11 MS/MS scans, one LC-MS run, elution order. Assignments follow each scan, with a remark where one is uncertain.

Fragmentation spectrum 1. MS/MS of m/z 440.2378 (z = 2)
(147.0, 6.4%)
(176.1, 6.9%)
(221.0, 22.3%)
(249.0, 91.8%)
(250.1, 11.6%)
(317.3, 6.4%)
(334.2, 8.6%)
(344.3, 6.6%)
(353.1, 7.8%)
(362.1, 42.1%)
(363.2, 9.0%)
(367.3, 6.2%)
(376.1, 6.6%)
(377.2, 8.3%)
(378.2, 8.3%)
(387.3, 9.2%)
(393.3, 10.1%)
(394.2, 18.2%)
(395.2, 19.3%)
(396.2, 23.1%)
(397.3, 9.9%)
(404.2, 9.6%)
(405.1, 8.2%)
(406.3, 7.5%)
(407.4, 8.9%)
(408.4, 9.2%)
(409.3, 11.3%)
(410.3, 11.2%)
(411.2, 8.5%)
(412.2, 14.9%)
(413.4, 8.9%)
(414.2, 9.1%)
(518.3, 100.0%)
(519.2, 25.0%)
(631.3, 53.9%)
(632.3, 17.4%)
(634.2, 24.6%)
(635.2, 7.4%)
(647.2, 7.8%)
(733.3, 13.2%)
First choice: [Gln->pyro-Glu]-QHLSNAVK
Assignment confidence: very high
Lower-ranked matches: nothing close
Precursor error: +0.0 ppm
What each peak is: 147.0 -> y1, 221.0 -> a2, 249.0 -> b2, 317.3 -> y3, 334.2 -> a3, 344.3 -> b3-H2O, 362.1 -> b3, 363.2 -> b3 isotope, 367.3 -> b7++, 518.3 -> y5, 519.2 -> y5 isotope, 631.3 -> y6, 632.3 -> y6 isotope, 634.2 -> b6, 635.2 -> b6 isotope, 733.3 -> b7

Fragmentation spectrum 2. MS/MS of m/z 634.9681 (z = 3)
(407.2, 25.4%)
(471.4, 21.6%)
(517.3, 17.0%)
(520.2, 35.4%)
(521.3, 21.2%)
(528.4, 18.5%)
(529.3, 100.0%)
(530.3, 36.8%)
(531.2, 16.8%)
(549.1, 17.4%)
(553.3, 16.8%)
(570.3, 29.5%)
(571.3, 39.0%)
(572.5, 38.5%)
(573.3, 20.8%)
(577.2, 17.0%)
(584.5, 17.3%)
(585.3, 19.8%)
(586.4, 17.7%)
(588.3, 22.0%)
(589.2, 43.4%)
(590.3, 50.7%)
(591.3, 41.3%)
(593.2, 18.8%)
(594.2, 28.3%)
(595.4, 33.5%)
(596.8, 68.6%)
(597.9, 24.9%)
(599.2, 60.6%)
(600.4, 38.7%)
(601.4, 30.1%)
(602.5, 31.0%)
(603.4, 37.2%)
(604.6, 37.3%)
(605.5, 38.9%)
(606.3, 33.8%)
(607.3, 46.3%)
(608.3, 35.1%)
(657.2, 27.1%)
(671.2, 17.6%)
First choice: DRIC[Carbamidomethyl]GAC[Carbamidomethyl]EGGGIKPGAER
Assignment confidence: low
Lower-ranked matches: nothing close
What each peak is: 471.4 -> y10++, 529.3 -> y5, 530.3 -> y5 isotope, 585.3 -> b5-NH3, 657.2 -> y6

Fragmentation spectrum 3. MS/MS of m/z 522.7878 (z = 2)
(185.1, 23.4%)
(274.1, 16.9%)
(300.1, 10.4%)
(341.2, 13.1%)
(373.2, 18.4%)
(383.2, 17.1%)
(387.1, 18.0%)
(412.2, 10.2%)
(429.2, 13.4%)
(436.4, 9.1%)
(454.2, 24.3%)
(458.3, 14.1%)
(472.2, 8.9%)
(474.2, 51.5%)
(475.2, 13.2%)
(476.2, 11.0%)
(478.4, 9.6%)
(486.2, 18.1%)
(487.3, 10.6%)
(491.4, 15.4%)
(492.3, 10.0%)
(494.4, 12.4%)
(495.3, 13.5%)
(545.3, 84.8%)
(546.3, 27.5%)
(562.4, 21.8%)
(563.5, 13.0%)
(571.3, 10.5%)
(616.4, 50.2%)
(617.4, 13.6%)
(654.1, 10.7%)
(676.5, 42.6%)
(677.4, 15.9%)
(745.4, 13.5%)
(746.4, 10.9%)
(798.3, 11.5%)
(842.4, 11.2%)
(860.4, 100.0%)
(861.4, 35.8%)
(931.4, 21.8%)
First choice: TTPSSPSLVR
Assignment confidence: very high
Lower-ranked matches: nothing close
Precursor error: -0.1 ppm
What each peak is: 185.1 -> b2-H2O, 274.1 -> y2, 300.1 -> b3, 373.2 -> y7++, 387.1 -> b4, 472.2 -> y9++, 474.2 -> y4, 475.2 -> y4 isotope, 571.3 -> y5, 745.4 -> y7, 842.4 -> y8

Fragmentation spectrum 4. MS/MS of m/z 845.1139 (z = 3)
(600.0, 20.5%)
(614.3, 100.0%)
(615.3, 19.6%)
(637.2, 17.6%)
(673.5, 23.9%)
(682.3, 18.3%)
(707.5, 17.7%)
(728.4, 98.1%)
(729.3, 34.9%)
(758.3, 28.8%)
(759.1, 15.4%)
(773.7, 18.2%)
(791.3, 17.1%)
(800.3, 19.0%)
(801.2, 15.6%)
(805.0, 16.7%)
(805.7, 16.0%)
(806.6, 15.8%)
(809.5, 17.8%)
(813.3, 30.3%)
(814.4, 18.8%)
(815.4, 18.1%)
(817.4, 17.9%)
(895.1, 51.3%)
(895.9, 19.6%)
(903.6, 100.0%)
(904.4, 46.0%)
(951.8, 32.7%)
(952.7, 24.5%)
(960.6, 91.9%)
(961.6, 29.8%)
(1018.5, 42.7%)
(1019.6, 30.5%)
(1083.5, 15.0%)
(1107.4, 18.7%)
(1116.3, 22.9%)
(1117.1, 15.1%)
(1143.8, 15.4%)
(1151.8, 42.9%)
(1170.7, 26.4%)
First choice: RPPQSAPVANPTFSNQINPTLAGR
Assignment confidence: high
Lower-ranked matches: nothing close
Precursor error: +0.1 ppm
What each peak is: 600.0 -> b12-H2O++, 614.3 -> y6, 615.3 -> y6 isotope, 637.2 -> b6, 673.5 -> b13-H2O++, 682.3 -> b13++, 728.4 -> y7, 729.3 -> y7 isotope, 758.3 -> y14++, 903.6 -> b17++, 960.6 -> b18++, 1018.5 -> b10, 1019.6 -> b10 isotope, 1083.5 -> y10, 1116.3 -> b21++, 1151.8 -> b22++, 1170.7 -> y11

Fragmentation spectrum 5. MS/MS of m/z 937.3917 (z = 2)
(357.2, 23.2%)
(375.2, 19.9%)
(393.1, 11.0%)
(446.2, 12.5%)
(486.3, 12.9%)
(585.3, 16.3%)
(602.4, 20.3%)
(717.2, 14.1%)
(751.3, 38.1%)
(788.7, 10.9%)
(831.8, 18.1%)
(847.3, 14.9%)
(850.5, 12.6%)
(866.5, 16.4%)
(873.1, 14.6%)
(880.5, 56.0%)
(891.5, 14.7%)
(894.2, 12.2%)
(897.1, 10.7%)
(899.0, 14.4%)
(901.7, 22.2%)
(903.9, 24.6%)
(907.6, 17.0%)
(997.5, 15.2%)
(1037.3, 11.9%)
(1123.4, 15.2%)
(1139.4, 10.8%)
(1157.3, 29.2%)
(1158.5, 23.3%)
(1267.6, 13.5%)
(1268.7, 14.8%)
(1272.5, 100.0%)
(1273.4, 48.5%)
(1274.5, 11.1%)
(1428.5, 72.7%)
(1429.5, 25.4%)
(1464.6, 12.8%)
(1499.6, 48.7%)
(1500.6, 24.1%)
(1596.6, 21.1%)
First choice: NPYAGVDC[Carbamidomethyl]MDSGTIDMK
Assignment confidence: very high
Lower-ranked matches: nothing close
Precursor error: -0.2 ppm
What each peak is: 357.2 -> b3-H2O, 375.2 -> b3, 393.1 -> y3, 446.2 -> b4, 486.3 -> b5-NH3, 585.3 -> b6-NH3, 602.4 -> b6, 717.2 -> b7, 751.3 -> y7, 831.8 -> y15++, 866.5 -> y8, 880.5 -> y16++, 997.5 -> y9, 1123.4 -> b10, 1139.4 -> y10-H2O, 1157.3 -> y10, 1158.5 -> y10 isotope, 1267.6 -> b12, 1272.5 -> y11, 1273.4 -> y11 isotope, 1428.5 -> y13, 1429.5 -> y13 isotope, 1464.6 -> b14-NH3, 1499.6 -> y14, 1500.6 -> y14 isotope, 1596.6 -> b15

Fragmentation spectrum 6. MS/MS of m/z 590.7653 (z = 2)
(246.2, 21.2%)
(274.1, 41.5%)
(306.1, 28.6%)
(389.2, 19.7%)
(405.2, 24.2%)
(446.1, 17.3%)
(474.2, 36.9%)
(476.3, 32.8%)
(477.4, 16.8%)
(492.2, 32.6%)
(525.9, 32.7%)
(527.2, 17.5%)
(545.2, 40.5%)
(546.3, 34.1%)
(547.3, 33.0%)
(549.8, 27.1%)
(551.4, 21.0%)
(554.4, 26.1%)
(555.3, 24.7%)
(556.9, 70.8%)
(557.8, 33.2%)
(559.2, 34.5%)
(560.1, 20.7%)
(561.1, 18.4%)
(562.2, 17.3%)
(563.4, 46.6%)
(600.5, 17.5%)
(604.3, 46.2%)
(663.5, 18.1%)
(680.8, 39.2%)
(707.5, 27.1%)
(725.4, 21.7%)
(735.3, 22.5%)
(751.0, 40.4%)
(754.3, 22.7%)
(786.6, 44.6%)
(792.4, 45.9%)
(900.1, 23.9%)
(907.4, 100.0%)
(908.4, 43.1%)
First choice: SWDGMQAVMR
Assignment confidence: very high
Lower-ranked matches: nothing close
Precursor error: -0.4 ppm
What each peak is: 246.2 -> a2, 274.1 -> b2, 306.1 -> y2, 389.2 -> b3, 405.2 -> y3, 446.1 -> b4, 476.3 -> y4, 604.3 -> y5, 735.3 -> y6, 792.4 -> y7, 907.4 -> y8, 908.4 -> y8 isotope

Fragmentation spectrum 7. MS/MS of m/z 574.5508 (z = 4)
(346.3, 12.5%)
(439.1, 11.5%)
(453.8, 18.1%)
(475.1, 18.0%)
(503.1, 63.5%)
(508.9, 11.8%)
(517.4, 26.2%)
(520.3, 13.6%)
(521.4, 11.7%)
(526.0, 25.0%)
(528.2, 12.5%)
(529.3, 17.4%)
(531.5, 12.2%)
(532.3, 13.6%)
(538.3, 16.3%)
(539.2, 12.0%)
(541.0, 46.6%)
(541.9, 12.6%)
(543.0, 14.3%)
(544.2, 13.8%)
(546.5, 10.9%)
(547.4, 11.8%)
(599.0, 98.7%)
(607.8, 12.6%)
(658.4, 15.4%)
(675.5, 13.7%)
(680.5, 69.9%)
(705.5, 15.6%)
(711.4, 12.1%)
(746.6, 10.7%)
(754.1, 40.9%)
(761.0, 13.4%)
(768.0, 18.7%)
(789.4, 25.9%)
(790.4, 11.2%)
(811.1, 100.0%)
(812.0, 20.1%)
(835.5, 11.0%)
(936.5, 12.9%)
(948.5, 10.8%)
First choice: AKLTLHGLAQYYM[Oxidation]NVTEAQK
Assignment confidence: high
Lower-ranked matches: nothing close
Precursor error: +0.5 ppm
What each peak is: 346.3 -> y3, 475.1 -> y4, 503.1 -> b13+++, 517.4 -> b10++, 541.0 -> b14+++, 599.0 -> b11++, 658.4 -> y6-NH3, 675.5 -> y6, 680.5 -> b12++, 754.1 -> b13++, 789.4 -> y7, 790.4 -> y7 isotope, 811.1 -> b14++, 936.5 -> y8

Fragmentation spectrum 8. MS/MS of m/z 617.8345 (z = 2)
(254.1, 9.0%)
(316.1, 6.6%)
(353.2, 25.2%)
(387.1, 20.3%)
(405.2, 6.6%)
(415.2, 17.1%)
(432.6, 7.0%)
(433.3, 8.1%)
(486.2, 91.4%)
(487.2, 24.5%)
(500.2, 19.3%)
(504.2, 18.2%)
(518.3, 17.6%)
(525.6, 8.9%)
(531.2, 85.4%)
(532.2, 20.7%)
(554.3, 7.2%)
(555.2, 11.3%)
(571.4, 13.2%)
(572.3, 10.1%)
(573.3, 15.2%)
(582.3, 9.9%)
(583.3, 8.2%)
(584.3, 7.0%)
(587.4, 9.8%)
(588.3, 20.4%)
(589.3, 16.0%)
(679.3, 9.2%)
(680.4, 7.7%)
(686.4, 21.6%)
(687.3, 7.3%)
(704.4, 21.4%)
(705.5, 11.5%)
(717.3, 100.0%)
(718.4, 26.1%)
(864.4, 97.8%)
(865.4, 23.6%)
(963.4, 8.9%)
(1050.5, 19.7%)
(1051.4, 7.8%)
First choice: AISVFVSPMQR
Assignment confidence: high
Lower-ranked matches: nothing close
Precursor error: +0.4 ppm
What each peak is: 254.1 -> b3-H2O, 353.2 -> b4-H2O, 432.6 -> y7++, 500.2 -> b5-H2O, 518.3 -> b5, 525.6 -> y9++, 531.2 -> y4, 532.2 -> y4 isotope, 573.3 -> y10-H2O++, 582.3 -> y10++, 686.4 -> b7-H2O, 687.3 -> b7-H2O isotope, 704.4 -> b7, 705.5 -> b7 isotope, 717.3 -> y6, 718.4 -> y6 isotope, 864.4 -> y7, 865.4 -> y7 isotope, 963.4 -> y8, 1050.5 -> y9, 1051.4 -> y9 isotope

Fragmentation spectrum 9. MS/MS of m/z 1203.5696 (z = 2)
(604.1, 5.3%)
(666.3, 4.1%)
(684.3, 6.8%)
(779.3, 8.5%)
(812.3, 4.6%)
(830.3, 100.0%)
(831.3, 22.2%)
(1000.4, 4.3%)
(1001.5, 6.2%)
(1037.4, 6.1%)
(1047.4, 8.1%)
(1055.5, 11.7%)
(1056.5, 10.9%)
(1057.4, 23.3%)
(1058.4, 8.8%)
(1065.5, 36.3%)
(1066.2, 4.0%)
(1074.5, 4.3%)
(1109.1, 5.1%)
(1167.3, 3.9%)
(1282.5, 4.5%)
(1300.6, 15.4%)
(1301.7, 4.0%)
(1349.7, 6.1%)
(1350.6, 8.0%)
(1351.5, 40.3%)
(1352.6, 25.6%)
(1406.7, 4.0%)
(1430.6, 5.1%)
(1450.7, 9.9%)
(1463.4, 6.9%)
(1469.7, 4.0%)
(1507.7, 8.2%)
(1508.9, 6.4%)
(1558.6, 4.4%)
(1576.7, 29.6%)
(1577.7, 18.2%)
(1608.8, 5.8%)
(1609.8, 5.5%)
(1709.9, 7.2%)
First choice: YLPYC[Carbamidomethyl]TTGVFFGGIPEDENVK
Assignment confidence: very high
Lower-ranked matches: nothing close
Precursor error: -0.1 ppm
What each peak is: 604.1 -> y5, 812.3 -> y7-H2O, 830.3 -> y7, 831.3 -> y7 isotope, 1000.4 -> y9, 1037.4 -> b9-H2O, 1055.5 -> b9, 1057.4 -> y10, 1058.4 -> y10 isotope, 1065.5 -> y19++, 1349.7 -> b11, 1351.5 -> y12, 1352.6 -> y12 isotope, 1406.7 -> b12, 1450.7 -> y13, 1463.4 -> b13, 1507.7 -> y14, 1508.9 -> y14 isotope, 1558.6 -> b14-H2O, 1576.7 -> b14, 1577.7 -> b14 isotope, 1608.8 -> y15, 1609.8 -> y15 isotope, 1709.9 -> y16

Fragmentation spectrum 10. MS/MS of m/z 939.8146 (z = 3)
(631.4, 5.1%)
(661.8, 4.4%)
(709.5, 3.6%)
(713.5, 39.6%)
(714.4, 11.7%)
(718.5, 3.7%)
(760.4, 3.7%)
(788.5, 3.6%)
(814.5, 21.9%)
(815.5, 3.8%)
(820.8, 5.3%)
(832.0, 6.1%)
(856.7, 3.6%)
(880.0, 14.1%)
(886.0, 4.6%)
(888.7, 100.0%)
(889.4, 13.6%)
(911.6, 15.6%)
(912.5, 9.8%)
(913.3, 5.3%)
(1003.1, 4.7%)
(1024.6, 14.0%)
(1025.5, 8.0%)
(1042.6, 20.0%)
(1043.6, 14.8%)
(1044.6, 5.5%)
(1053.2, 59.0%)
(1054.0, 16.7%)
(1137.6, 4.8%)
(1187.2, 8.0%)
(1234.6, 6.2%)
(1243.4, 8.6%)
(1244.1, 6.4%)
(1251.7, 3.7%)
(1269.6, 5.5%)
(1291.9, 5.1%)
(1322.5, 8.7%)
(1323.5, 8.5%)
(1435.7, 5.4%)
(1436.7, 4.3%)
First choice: VTGM[Oxidation]LLEM[Oxidation]DNGEILNLLDTPGLLDAK
Assignment confidence: high
Lower-ranked matches: nothing close
Precursor error: +1.1 ppm
What each peak is: 631.4 -> b6, 709.5 -> b13-H2O++, 713.5 -> y7, 714.4 -> y7 isotope, 718.5 -> b13++, 760.4 -> b7, 814.5 -> y8, 815.5 -> y8 isotope, 832.0 -> b15++, 888.7 -> b16++, 911.6 -> y9-H2O, 1024.6 -> y10-H2O, 1042.6 -> y10, 1043.6 -> y10 isotope, 1053.2 -> b19++, 1137.6 -> y11-H2O, 1243.4 -> b23++, 1251.7 -> y12-H2O, 1269.6 -> y12, 1322.5 -> b12, 1323.5 -> b12 isotope, 1435.7 -> b13, 1436.7 -> b13 isotope

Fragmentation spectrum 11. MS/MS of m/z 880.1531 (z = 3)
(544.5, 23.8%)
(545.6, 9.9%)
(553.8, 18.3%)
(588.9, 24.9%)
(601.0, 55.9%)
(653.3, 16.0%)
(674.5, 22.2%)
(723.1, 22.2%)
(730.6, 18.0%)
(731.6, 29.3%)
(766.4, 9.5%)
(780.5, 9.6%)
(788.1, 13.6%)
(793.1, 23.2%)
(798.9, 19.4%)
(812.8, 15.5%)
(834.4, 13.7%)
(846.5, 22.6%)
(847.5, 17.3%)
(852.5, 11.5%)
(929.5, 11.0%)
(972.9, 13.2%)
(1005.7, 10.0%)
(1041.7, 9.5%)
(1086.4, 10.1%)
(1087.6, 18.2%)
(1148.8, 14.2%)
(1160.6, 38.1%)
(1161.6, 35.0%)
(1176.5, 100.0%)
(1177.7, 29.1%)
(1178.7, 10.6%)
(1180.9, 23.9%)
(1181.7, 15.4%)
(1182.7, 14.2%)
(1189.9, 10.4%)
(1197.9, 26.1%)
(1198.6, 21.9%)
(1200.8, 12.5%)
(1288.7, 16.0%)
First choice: MIPPLQVVLVSATLPVDVLEM[Oxidation]TEK
Assignment confidence: high
Lower-ranked matches: nothing close
Precursor error: +0.1 ppm
What each peak is: 588.9 -> y10++, 653.3 -> y5, 731.6 -> y13++, 766.4 -> y6, 780.5 -> b15++, 1160.6 -> b11-NH3, 1161.6 -> b11-NH3 isotope, 1176.5 -> y10, 1197.9 -> y22++

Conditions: This sample is of Trypanosoma cruzi Dm28c origin. Recorded for this sample: strain: Dm28c; treatment: pull-down bait TcSub2. The protein sample was treated with trypsin for digestion. Instrument of acquisition: LTQ Orbitrap XL ETD. Fragment masses are of low resolution, good to about 0.5 m/z.